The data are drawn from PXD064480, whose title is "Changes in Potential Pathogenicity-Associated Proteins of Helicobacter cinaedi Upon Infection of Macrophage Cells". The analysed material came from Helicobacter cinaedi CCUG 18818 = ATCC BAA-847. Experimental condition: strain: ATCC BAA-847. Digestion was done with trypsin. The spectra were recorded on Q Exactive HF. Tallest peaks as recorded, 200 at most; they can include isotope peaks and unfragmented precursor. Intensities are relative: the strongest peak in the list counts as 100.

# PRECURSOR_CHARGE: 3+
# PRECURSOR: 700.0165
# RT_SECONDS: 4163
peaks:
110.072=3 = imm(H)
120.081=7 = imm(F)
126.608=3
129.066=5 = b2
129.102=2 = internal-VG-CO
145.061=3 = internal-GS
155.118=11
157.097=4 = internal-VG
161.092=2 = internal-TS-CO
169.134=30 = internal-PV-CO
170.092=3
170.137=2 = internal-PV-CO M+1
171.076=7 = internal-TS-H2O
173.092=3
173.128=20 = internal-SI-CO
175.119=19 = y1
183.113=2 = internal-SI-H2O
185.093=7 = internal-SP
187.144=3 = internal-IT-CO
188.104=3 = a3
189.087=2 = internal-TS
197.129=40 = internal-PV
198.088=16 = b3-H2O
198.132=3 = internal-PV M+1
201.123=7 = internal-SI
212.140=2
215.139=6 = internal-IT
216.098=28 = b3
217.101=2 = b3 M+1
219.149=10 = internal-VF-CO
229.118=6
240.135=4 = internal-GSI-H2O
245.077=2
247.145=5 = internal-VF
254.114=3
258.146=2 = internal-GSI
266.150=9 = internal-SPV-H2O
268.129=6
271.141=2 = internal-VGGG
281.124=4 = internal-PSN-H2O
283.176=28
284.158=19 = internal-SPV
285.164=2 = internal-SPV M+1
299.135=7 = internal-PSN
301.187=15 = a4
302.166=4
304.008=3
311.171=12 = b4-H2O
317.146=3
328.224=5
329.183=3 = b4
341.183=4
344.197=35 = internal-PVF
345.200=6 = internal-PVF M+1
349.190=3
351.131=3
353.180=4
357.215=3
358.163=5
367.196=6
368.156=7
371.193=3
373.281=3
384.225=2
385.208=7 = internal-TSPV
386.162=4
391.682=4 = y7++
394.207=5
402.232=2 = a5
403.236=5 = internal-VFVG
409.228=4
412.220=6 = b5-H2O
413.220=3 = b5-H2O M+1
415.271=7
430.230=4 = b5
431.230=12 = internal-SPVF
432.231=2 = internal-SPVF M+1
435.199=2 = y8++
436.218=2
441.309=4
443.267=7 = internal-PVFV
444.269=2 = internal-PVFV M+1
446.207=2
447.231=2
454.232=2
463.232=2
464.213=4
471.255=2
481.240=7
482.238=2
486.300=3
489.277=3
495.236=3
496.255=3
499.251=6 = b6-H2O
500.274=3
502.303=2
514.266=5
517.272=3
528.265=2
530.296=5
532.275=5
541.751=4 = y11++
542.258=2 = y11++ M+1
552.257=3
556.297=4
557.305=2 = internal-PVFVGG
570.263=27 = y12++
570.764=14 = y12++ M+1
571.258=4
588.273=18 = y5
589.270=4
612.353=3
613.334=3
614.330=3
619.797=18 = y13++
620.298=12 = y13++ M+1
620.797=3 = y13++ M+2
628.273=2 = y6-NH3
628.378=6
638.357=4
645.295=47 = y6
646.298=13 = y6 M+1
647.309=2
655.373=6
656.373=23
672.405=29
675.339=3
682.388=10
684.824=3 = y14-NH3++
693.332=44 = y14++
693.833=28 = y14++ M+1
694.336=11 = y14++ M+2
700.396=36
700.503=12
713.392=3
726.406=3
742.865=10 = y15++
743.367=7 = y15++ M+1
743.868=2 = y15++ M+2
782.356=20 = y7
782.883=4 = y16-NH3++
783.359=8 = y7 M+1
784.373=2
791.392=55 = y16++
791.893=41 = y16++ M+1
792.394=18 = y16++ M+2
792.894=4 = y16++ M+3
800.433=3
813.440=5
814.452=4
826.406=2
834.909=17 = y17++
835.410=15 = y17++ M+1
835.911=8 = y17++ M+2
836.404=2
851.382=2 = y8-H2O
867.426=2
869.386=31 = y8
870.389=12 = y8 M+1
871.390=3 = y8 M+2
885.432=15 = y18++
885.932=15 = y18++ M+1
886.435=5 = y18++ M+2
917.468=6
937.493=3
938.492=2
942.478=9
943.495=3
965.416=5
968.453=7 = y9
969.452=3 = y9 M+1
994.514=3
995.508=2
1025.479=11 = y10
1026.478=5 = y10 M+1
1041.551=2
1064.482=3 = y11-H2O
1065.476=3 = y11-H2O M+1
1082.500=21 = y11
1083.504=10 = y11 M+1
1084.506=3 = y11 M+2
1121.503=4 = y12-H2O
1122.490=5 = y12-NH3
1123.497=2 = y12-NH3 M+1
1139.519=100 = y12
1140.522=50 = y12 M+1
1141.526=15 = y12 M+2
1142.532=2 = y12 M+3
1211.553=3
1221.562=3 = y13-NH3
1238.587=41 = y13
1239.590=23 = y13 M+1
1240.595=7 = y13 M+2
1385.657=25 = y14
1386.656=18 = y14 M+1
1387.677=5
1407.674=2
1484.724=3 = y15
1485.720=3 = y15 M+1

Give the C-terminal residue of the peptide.
Arginine, written R.

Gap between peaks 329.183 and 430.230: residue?
The spacing of 101.047 matches threonine (T), whose residue mass is 101.048.

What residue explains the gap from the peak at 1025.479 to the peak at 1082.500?
Observed 57.021, residue mass 57.021, matched to glycine (G).

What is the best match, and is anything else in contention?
{"AGSITSPVFVGGGVSHGPSNDR": "high"}